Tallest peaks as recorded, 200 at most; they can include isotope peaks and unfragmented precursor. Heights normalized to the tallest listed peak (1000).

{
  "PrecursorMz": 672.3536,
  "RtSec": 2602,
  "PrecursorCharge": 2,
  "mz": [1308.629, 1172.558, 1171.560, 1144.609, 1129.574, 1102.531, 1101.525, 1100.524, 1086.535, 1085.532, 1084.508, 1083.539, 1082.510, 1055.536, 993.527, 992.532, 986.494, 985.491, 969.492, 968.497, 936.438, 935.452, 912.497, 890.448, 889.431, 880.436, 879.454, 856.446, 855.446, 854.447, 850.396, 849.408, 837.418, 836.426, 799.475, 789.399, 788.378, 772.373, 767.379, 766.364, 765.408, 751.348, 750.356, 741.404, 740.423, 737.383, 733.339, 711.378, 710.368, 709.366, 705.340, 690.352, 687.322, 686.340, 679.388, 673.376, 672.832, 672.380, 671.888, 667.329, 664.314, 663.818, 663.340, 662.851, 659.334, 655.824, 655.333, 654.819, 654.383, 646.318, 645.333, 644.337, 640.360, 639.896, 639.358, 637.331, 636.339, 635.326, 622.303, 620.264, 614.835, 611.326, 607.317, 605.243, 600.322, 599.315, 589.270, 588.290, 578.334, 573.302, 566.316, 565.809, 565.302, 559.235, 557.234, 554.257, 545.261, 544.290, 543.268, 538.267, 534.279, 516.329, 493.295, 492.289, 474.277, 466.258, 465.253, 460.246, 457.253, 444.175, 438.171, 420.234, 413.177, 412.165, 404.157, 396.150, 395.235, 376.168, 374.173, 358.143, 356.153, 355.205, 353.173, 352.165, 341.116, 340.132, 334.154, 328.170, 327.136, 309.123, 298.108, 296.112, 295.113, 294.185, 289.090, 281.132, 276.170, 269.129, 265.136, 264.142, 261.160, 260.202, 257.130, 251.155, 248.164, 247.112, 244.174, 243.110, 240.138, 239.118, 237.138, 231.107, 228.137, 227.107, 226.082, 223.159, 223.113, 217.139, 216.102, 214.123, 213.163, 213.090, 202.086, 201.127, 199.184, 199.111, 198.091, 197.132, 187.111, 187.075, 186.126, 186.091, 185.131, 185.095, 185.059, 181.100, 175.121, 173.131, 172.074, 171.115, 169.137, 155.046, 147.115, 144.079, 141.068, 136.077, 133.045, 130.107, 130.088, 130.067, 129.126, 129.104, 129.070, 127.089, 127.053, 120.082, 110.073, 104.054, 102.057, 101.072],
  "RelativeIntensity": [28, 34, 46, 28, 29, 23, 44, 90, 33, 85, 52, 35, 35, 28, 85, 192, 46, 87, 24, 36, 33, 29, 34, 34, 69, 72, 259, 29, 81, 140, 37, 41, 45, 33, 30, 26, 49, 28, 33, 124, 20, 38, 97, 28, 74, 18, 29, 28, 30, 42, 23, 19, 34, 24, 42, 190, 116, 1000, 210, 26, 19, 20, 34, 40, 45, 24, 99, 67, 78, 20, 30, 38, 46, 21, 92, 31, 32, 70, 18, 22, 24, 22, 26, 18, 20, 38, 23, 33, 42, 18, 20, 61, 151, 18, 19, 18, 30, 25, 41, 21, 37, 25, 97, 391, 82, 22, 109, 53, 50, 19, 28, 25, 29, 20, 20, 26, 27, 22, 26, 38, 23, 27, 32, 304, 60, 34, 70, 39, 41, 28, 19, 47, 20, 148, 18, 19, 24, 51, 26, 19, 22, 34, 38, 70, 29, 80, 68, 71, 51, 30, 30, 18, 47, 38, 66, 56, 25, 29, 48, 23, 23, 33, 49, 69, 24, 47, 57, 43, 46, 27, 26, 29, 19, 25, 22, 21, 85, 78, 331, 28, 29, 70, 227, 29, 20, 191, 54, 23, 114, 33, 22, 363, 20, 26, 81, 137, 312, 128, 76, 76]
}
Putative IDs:
  DVHLLMTNC[Carbamidomethyl]IK - 99%
Chemical formula: C57H98N16O17S2 | Backbone bonds with an ion: 10 of 10 | Source protein: AP-1 complex subunit gamma-1 (AP1G1, O43747) | Neutral mass: 1342.693 Da | Peptide ends: one end was not made by the enzyme
What each peak is: 147.115 is y1 +K; 260.202 is y2 +I; 420.234 is y3 +C[Carbamidomethyl]; 534.279 is y4 +N; 635.326 is y5 +T; 766.364 is y6 +M; 879.454 is y7 +L; 992.532 is y8 +L; 565.302 is y9++ +H; 614.835 is y10++ +V; 352.165 is b3 +DVH; 465.253 is b4 +L; 578.334 is b5 +L; 709.366 is b6 +M; 1084.508 is b9 +TNC[Carbamidomethyl]; 129.104 is y1-H2O; 130.088 is y1-NH3; 334.154 is b3-H2O; 187.111 is a2; 663.340 is prec-H2O++; 104.054 is immonium M; 110.073 is immonium H; 133.045 is immonium C(cam); 466.258 is b4 M+1; 565.809 is y9++ M+1; 710.368 is b6 M+1; 993.527 is y8 M+1

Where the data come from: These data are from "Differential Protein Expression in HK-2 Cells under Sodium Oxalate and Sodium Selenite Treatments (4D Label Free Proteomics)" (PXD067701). The sample was taken from Homo sapiens. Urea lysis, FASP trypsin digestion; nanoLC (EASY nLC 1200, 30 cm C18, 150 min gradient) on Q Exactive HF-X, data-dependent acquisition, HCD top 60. Conditions of this sample: strain: HK-2; material: cells. The proteins were cleaved with trypsin. Fragmented using HCD.